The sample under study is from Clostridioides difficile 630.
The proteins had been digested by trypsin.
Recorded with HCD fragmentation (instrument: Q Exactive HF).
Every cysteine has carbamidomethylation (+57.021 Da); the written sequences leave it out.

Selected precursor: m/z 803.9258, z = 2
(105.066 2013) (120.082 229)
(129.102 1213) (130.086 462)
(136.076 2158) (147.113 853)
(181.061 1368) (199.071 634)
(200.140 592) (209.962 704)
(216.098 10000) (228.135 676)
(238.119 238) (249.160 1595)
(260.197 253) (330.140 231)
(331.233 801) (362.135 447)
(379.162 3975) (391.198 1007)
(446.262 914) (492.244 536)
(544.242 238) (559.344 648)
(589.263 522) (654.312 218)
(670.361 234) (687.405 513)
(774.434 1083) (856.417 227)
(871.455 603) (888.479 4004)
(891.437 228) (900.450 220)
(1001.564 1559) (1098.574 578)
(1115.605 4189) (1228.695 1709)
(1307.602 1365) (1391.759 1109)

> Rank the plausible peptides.
1) SQYININSQLDALK	99%

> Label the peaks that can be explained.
{"y1-H2O": 129.102, "y1-NH3": 130.086, "imm(Y)": 136.076, "y1": 147.113, "b2-NH3": 199.071, "internal IN-CO": 200.140, "b2": 216.098, "internal IN": 228.135, "y2": 260.197, "internal NSQ": 330.140, "y3": 331.233, "b3-NH3": 362.135, "b3": 379.162, "internal YIN": 391.198, "y4": 446.262, "b4": 492.244, "y5": 559.344, "b5-NH3": 589.263, "y6": 687.405, "y7": 774.434, "y8-NH3": 871.455, "y8": 888.479, "y9": 1001.564, "y10-NH3": 1098.574, "y10": 1115.605, "y11": 1228.695, "y12": 1391.759}

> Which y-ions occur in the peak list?
y1, y2, y3, y4, y5, y6, y7, y8, y9, y10, y11 and y12.

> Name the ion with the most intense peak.
The ion b2 accounts for m/z 216.098: the first 2 residues (SQ), charge 1+.

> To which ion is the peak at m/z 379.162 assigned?
m/z 379.162 is identified as b3, representing the first 3 residues (SQY), charge 1+.